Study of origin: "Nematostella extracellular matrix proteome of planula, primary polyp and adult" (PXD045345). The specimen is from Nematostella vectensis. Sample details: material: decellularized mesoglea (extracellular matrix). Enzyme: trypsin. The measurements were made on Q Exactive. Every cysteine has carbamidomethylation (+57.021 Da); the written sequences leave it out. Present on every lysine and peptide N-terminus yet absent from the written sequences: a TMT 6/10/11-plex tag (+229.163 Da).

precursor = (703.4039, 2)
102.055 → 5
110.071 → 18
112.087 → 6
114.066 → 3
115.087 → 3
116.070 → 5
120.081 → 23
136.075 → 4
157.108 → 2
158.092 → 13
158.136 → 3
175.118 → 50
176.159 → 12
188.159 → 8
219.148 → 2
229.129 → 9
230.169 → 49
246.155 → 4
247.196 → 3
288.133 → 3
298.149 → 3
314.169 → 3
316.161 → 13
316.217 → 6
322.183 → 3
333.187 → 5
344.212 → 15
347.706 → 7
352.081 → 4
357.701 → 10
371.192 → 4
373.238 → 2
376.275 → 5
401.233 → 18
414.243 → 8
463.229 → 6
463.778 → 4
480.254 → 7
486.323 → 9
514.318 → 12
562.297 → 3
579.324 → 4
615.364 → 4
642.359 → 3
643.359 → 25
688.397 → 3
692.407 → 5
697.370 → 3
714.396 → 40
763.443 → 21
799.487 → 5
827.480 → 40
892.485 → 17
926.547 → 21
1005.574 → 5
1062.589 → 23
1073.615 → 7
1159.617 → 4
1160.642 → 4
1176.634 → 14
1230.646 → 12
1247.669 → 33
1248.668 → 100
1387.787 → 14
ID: NGIEAIVFSAR
Conf.: confident
Runners-up: none
PTMs: only the fixed ones
Chemical formula: C60[13C]4H105N16[15N]O18
Bond coverage: 10 of 10
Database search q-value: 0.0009
Organism: Nematostella vectensis
Assigned peaks: 102.055 is imm E, 112.087 is imm R-17, 120.081 is imm F, 157.108 is y1-18, 158.092 is y1-17, 175.118 is y1, 229.129 is y2-17, 230.169 is intact tag, 246.155 is y2, 314.169 is internal IEA, 316.161 is y3-17, 316.217 is a1, 333.187 is y3, 344.212 is b1, 371.192 is internal GIEA, 373.238 is a2, 401.233 is b2, 463.229 is y4-17, 480.254 is y4, 486.323 is a3, 514.318 is b3, 562.297 is y5-17, 579.324 is y5, 615.364 is a4, 643.359 is b4, 692.407 is y6, 697.370 is b5-17, 714.396 is b5, 763.443 is y7, 799.487 is a6, 827.480 is b6, 892.485 is y8, 926.547 is b7, 1005.574 is y9, 1062.589 is y10, 1073.615 is b8, 1160.642 is b9